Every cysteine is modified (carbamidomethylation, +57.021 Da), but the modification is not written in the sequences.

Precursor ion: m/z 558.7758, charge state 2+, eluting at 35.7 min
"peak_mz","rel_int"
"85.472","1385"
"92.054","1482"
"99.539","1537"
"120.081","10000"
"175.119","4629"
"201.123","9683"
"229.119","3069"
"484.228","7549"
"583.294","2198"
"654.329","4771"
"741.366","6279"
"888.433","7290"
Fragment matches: y1 +R = 175.119 | y4 +GHD = 484.228 | y5 +V = 583.294 | y6 +A = 654.329 | y7 +S = 741.366 | y8 +F = 888.433 | b2 +EV = 229.119 | a2 = 201.123 | Imm-F = 120.081
Leading candidate: EVFSAVGHDR
Match probability: 99%
Alternatives: none
Matched intensity: 93%
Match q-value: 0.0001
Residues whose order the peaks leave open: E1-V2, G7-D9

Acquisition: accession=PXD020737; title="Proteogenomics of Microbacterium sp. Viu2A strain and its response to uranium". Species: Microbacterium sp. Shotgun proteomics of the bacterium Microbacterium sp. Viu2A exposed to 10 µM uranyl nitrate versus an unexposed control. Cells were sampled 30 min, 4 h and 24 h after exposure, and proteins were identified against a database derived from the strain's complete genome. Recorded for this sample: strain: Viu2A. Proteins were subjected to digestion with trypsin. Mass spectrometer used: Q Exactive HF.